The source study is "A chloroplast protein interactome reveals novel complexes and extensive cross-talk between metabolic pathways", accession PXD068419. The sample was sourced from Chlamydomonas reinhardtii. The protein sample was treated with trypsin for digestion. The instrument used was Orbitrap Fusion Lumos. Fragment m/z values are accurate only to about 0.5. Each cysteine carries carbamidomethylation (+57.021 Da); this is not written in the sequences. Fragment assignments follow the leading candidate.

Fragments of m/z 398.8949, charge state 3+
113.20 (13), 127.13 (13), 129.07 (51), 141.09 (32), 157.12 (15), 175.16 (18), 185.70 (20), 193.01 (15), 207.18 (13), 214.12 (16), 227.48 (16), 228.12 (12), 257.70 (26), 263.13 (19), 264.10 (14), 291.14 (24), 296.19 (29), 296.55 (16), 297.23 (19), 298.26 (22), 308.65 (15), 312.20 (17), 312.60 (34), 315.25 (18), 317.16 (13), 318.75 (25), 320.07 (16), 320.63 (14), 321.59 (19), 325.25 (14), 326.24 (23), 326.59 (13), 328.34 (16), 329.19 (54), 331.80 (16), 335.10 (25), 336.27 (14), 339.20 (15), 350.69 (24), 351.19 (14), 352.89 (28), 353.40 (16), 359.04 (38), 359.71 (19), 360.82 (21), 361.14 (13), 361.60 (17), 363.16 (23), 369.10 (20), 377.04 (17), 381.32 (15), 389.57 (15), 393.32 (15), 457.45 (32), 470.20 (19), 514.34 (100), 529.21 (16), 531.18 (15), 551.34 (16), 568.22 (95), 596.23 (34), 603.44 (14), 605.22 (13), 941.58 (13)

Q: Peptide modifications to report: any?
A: None.

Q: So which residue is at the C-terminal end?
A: Residue: arginine (R).

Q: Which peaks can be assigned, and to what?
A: y(1) (175.16); y(3) (329.19); y(4) (457.45); y(5) (514.34); y(5)²⁺ (257.70); y(9) (941.58); b(3) (325.25); b(5) (568.22); y(1)-H2O (157.12); y(3)-NH3 (312.20); a(1) (129.07)

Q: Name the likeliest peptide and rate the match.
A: RPAQDLGKGPR (confident)

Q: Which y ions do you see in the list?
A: y1, y3, y4, y5 and y9.